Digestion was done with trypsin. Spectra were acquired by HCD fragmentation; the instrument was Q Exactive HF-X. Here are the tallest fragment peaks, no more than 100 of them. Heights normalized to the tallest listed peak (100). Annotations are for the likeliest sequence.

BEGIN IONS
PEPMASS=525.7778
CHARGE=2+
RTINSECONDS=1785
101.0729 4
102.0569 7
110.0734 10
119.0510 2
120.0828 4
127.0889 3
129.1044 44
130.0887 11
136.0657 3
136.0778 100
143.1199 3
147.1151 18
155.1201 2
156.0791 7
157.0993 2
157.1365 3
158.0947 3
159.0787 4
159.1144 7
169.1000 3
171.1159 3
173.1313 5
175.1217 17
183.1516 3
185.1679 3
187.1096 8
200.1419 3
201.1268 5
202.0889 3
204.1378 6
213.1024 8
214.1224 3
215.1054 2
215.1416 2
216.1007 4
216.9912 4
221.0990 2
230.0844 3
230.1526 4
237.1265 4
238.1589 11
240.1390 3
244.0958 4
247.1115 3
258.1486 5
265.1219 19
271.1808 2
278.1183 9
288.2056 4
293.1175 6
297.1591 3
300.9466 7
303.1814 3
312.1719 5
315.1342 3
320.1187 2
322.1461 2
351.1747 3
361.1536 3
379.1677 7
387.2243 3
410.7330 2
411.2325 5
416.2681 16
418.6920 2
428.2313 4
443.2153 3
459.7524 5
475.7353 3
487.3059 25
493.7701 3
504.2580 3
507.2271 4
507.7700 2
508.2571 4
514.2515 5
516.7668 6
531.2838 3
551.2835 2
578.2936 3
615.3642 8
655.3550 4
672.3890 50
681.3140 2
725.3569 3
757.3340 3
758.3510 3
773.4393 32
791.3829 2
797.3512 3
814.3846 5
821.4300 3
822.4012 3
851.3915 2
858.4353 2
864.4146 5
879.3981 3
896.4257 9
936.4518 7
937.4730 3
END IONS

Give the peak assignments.
- 175.1217: y1 +R
- 288.2056: y2 +I
- 416.2681: y4 +GA
- 487.3059: y5 +A
- 615.3642: y6 +Q
- 672.3890: y7 +G
- 773.4393: y8 +T
- 387.2243: y8^2
- 278.1183: b3 +GGY
- 379.1677: b4 +T
- 158.0947: y1-NH3
- 271.1808: y2-NH3
- 459.7524: y9-H2O^2
- 361.1536: b4-H2O
- 351.1747: a4
- 159.0787: int. TG
- 237.1265: int. YT-CO
- 247.1115: int. YT-H2O
- 265.1219: int. YT
- 322.1461: int. GYT
- 101.0729: immonium Q
- 136.0778: immonium Y

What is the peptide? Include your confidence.
1) GGYTGQAGAIR (prob. 0.99)